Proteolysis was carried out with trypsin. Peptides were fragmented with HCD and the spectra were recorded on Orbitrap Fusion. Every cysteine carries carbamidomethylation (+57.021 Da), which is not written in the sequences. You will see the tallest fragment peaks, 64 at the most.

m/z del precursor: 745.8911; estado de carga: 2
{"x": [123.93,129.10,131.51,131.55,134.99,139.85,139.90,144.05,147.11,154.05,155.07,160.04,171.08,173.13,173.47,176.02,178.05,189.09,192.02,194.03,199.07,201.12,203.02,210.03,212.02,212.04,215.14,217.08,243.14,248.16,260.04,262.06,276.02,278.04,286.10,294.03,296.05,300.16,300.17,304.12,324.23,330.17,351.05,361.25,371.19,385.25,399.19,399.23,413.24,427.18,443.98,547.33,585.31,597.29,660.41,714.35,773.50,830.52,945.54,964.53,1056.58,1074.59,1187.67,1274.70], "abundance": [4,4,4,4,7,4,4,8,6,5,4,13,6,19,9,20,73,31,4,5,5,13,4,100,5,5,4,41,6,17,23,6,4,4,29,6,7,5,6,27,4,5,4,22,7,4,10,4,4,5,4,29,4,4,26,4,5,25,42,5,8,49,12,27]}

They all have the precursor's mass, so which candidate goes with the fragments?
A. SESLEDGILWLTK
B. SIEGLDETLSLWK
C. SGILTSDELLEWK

Candidate A.

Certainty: secure
Peak annotations:
129.10,y1-H2O
147.11,y1
173.13,internal SL-CO
189.09,a2
199.07,b2-H2O
201.12,internal SL
215.14,internal LT
217.08,b2
243.14,internal LE
248.16,y2
286.10,b3-H2O
300.17,internal LW
304.12,b3
330.17,internal ESL
361.25,y3
399.19,b4-H2O
399.23,internal DGIL
547.33,y4
660.41,y5
773.50,y6
830.52,y7
945.54,y8
1056.58,y9-H2O
1074.59,y9
1187.67,y10
1274.70,y11